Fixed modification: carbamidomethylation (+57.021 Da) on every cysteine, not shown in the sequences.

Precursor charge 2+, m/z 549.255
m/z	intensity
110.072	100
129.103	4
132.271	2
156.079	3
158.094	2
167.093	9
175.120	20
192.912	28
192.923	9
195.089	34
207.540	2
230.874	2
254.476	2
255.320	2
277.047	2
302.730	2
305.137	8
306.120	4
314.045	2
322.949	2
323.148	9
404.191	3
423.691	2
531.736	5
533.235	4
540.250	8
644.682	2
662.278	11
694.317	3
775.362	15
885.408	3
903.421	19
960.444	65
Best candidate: HGQLEENDR 99%
Modifications: none
Formula: C43H68N16O18
Bonds covered: 7 of 8
From protein: E3 ubiquitin-protein ligase LNX (LNX1, Q8TBB1)
Protein's organism: Homo sapiens
Observed mass: 1096.495 Da
Order not shown by the fragments: N7-D8
Peak annotations:
| m/z | ion |
|---|---|
| 110.07 | immonium H |
| 158.09 | y1-NH3 |
| 167.09 | a2 |
| 175.12 | y1 |
| 195.09 | b2 |
| 305.14 | b3-H2O |
| 306.12 | b3-NH3 |
| 323.15 | b3 |
| 404.19 | y3 |
| 533.24 | y4 |
| 540.25 | precursor-H2O 2+ |
| 662.28 | y5 |
| 694.32 | b6 |
| 775.36 | y6 |
| 885.41 | y7-H2O |
| 903.42 | y7 |
| 960.44 | y8 |

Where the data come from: The sample is from Homo sapiens. Sample conditions: material: saliva; clinical group: healthy; fraction: 2. Proteins were subjected to digestion with trypsin. The experiment used HCD for fragmentation.